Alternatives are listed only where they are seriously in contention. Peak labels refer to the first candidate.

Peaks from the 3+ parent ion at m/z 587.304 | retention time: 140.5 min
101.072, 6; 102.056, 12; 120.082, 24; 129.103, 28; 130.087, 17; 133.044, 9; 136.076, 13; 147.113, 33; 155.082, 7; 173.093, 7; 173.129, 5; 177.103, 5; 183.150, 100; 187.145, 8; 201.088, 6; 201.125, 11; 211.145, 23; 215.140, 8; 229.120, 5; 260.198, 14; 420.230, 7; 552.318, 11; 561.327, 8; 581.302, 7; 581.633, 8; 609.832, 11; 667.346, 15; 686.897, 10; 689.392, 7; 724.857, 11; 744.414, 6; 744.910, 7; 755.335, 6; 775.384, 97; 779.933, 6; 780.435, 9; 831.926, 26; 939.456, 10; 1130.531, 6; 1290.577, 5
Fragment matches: 129.103 -> y1-H2O, 130.087 -> y1-NH3, 133.044 -> C(cam) immonium, 147.113 -> y1, 173.129 -> int IS-CO, 183.150 -> a2, 187.145 -> int IT-CO, 201.125 -> int IS, 211.145 -> b2, 215.140 -> int IT, 260.198 -> y2, 420.230 -> y3, 552.318 -> y9++, 581.302 -> precursor-H2O+++, 581.633 -> precursor-NH3+++, 609.832 -> y10++, 667.346 -> y11++, 724.857 -> y12++, 775.384 -> y13++, 831.926 -> y14++
Ranked matches:
1) PITDDDVDRISLC[+57.0215]LK	confident
Elemental formula: C74H126N20O27S; Calculated monoisotopic mass: 1758.8822 Da; Backbone bonds with an ion: 9 of 14; Protein's organism: Homo sapiens; Neutral mass: 1758.890 Da

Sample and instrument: Species of origin: Homo sapiens. Conditions of this sample: material: colorectal tissue, microdissected cells (FFPE); clinical group: adenoma. Protein digestion was performed with trypsin. Fragmentation mode: HCD.